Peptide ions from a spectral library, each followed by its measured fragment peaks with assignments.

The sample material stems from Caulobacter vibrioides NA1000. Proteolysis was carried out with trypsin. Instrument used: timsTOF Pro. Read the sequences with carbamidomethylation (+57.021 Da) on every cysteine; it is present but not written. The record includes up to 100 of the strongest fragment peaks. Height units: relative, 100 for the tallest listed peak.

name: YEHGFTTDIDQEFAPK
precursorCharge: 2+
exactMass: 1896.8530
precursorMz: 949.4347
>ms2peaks
(315.201,2) y3
(430.171,6) b3
(432.177,1)
(462.271,1) y4
(487.195,1) b4
(606.259,2)
(634.262,4) b5
(719.372,1) y6
(803.381,8) y14^2
(818.326,1)
(834.404,1) y7
(951.379,2) b8
(1062.510,1) y9
(1163.551,2) y10
(1179.494,1) b10
(1861.864,1)
(1879.846,5)
(1897.858,100) precursor
(1900.865,11)
Probability: 0.99

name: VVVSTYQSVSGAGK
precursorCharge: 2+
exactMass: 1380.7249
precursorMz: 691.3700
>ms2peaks
(199.144,6) b2
(204.132,2) y2
(252.134,4)
(253.190,3)
(270.143,7)
(275.170,3) y3
(292.126,3) int YQ
(298.211,15) b3
(299.172,3)
(313.180,4)
(332.191,10) y4
(334.140,5)
(351.200,5)
(367.232,6) b4-18
(369.211,11)
(385.243,7) b4
(387.199,3)
(387.222,2) int VVST
(393.176,2) int TYQ
(400.231,2)
(401.201,3)
(419.224,37) y5
(423.222,4)
(433.207,4)
(441.244,4)
(443.188,3)
(450.268,4)
(451.220,7) int VSTY
(459.216,3)
(462.201,3)
(468.281,13) b5-18
(480.209,4) int STYQ
(486.290,3) b5
(501.256,3)
(502.231,2)
(514.267,5)
(518.292,17) y6
(524.755,3)
(532.275,6)
(542.764,4) y11^2
(549.231,4)
(550.288,6)
(561.263,3)
(570.251,2)
(574.289,7)
(579.276,5)
(582.292,6)
(586.310,2)
(592.302,20) y12^2
(598.308,2)
(605.325,57) y7
(606.303,3)
(613.332,3)
(615.316,4)
(621.357,2) a6
(630.291,3)
(631.340,7) b6-18
(648.296,3)
(649.354,6) b6
(666.305,3)
(673.357,2)
(673.859,5)
(678.345,3)
(682.363,3) precursor-18^2
(686.355,3)
(697.363,3)
(715.358,17)
(733.382,59) y8
(747.356,2)
(757.396,9)
(765.375,2)
(777.416,4) b7
(846.435,5) b8-18
(862.389,3)
(878.429,5) y9-18
(881.394,5)
(896.444,68) y9
(943.466,6)
(944.501,2)
(963.516,2) b9
(979.466,5)
(979.483,17) y10-18
(997.492,54) y10
(1014.507,3)
(1031.466,2)
(1048.504,4)
(1048.512,4)
(1049.507,9)
(1066.509,12) y11-18
(1084.525,100) y11
(1129.537,3)
(1147.571,6)
(1148.573,11)
(1165.581,16) y12-18
(1183.594,65) y12
(1246.644,3)
(1264.643,3) y13-18
(1282.661,10) y13
(1364.723,5)
(1380.724,15)
Probability: 0.99

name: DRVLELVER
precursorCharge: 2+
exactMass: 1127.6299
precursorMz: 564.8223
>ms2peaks
(255.111,1) b2-17
(272.139,1) b2
(310.157,2)
(354.177,1) b3-17
(386.200,1) y3-17
(457.255,1)
(498.789,1) y8-17^2
(507.307,17) y8^2
(516.318,3) y4
(520.314,2)
(556.809,1)
(614.332,1)
(618.331,2)
(645.358,1) y5
(703.368,4)
(726.413,2) b6
(748.431,1)
(758.446,3) y6
(783.431,1)
(816.440,1)
(858.507,1)
(915.504,1)
(1014.609,8)
(1128.637,100) precursor
Probability: 0.99